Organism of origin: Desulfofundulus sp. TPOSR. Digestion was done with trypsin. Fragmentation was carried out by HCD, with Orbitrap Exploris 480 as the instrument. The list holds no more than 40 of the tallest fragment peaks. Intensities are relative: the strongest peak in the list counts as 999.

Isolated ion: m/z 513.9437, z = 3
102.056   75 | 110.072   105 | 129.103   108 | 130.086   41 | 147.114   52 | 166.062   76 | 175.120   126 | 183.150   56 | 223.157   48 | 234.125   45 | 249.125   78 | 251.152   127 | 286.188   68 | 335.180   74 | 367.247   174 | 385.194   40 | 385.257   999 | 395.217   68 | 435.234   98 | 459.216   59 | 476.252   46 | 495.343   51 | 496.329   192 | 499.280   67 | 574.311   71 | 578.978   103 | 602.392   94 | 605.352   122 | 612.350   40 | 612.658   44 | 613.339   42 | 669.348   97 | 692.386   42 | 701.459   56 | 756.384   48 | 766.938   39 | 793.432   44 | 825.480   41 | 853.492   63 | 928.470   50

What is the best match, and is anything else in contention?
1. IHTFIATSPIHM(ox)R 99%

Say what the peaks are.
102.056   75 none | 110.072   105 immonium H | 129.103   108 none | 130.086   41 none | 147.114   52 none | 166.062   76 none | 175.120   126 y1 | 183.150   56 none | 223.157   48 a2 | 234.125   45 none | 249.125   78 none | 251.152   127 b2 | 286.188   68 none | 335.180   74 y5(2+) | 367.247   174 none | 385.194   40 none | 385.257   999 none | 395.217   68 y3-CH4SO | 435.234   98 none | 459.216   59 y3 | 476.252   46 y12(3+) | 495.343   51 none | 496.329   192 none | 499.280   67 none | 574.311   71 none | 578.978   103 none | 602.392   94 none | 605.352   122 y5-CH4SO | 612.350   40 b5 | 612.658   44 none | 613.339   42 none | 669.348   97 y5 | 692.386   42 y6-CH4SO | 701.459   56 none | 756.384   48 y6 | 766.938   39 none | 793.432   44 y7-CH4SO | 825.480   41 none | 853.492   63 none | 928.470   50 y8